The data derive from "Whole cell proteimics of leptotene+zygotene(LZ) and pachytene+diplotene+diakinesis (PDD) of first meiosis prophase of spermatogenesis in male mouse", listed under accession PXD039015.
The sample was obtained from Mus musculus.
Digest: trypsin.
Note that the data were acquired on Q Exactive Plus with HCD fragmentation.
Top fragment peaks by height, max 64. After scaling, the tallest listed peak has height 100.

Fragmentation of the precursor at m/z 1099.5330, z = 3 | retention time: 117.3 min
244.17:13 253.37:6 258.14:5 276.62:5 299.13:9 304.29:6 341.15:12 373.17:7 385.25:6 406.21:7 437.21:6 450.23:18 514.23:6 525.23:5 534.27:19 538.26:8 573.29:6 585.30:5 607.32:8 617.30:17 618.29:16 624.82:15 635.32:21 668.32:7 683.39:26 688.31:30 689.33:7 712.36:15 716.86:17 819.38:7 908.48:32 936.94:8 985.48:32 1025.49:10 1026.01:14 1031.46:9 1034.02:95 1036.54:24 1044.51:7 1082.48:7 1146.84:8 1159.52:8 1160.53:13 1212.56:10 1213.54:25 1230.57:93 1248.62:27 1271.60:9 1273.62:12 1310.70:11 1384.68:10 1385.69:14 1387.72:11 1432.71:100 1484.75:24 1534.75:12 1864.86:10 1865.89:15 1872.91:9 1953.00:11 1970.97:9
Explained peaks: [(450.23, "y4"), (908.48, "y8"), (1036.54, "y9 +Q"), (1248.62, "y11 +PD"), (624.82, "y11²⁺"), (668.32, "y12²⁺ +S"), (1432.71, "y13 +P"), (716.86, "y13²⁺"), (1872.91, "y17"), (936.94, "y17²⁺"), (985.48, "y18²⁺ +P"), (1034.02, "y19²⁺ +P"), (373.17, "b3 +DKE"), (573.29, "b5 +SL"), (688.31, "b6 +D"), (1230.57, "b11"), (1864.86, "b17"), (1025.49, "y19-NH3²⁺"), (1082.48, "b10-NH3"), (1212.56, "b11-H2O"), (1213.54, "b11-NH3"), (258.14, "internal KE"), (299.13, "internal PSN"), (341.15, "internal PDQ"), (406.21, "internal PPPN"), (437.21, "internal PPNQ"), (525.23, "internal PSPDQ"), (534.27, "internal PPPNQ"), (538.26, "internal PPNQT"), (635.32, "internal PPPNQT")]
Assignment: DKESLDPSNLMPPPNQTPSPDQPFTLSTSR, fairly confident
Mods: none
Intensity explained: 66%
Cleavages seen: 12 of 29
Protein match: Holocytochrome c-type synthase (Hccs, P53702)
Residues the ladder does not order: D1-E3, S4-L5, P7-M11, P14-T17, P20-D21, P23-L26, S27-R30